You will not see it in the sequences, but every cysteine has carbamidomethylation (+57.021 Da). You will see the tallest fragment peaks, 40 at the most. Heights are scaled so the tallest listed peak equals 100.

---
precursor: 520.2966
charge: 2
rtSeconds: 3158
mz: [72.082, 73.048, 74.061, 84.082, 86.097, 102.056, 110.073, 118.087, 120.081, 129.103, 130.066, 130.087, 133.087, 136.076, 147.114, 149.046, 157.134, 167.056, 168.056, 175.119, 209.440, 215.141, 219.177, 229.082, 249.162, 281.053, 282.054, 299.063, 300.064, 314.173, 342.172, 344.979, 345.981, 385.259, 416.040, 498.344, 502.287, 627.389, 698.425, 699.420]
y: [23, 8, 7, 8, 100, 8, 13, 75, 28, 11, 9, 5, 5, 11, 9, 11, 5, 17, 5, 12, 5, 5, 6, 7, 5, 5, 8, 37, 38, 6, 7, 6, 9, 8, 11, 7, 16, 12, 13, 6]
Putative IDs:
#1 [Formyl]-AELAELPLR, probability 70%
Peak assignments:
86.097 imm(L/I)
102.056 imm(E)
175.119 y1
229.082 b2
314.173 a3
342.172 b3
385.259 y3
498.344 y4
627.389 y5
698.425 y6

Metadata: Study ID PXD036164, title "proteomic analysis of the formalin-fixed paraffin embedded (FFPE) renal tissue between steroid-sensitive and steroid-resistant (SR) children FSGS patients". Sampled organism(s): Homo sapiens. The sample: material: kidney biopsy, formalin-fixed paraffin-embedded; clinical group: focal segmental glomerulosclerosis (children). Proteins were subjected to digestion with trypsin. Note that the data were acquired on Q Exactive HF with HCD fragmentation.